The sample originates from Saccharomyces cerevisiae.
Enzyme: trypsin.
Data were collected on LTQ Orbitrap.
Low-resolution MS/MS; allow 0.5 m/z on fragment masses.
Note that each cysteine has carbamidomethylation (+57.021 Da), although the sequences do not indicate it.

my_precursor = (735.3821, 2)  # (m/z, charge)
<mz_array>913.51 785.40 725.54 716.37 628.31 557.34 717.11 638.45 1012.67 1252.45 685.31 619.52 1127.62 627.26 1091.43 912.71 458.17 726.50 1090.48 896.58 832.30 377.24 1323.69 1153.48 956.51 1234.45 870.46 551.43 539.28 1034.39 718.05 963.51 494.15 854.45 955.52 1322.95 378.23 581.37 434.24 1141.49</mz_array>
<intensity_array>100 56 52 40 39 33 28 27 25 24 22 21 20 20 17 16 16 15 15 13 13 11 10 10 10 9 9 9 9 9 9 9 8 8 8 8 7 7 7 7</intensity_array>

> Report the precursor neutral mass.
The expression (m/z − 1.00728) × 2 evaluates to 1468.750 Da.

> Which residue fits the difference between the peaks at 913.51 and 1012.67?
Taking the difference yields 99.16, in agreement with valine (V), residue mass 99.07.

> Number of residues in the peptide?
Peptide length = 13 residues.

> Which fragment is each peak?
y(5) at 551.43, y(6) at 638.45, y(7) at 785.40, y(8) at 913.51, y(9) at 1012.67, y(10) at 1127.62, y(11)^2+ at 628.31, b(4) at 458.17, b(5) at 557.34, b(6) at 685.31, b(7) at 832.30, b(9) at 1034.39, y(8)-17 at 896.58, y(11)-18^2+ at 619.52, b(5)-18 at 539.28

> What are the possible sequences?
VDQDVQFSDLVAK(+6) [near certain, 99%]

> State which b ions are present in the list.
b4, b5, b6, b7 and b9.

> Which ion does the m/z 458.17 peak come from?
That's b(4) at m/z 458.17, in other words the first 4 residues (VDQD), charge 1+.

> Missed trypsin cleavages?
None.

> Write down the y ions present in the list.
y5, y6, y7, y8, y9, y10 and y11.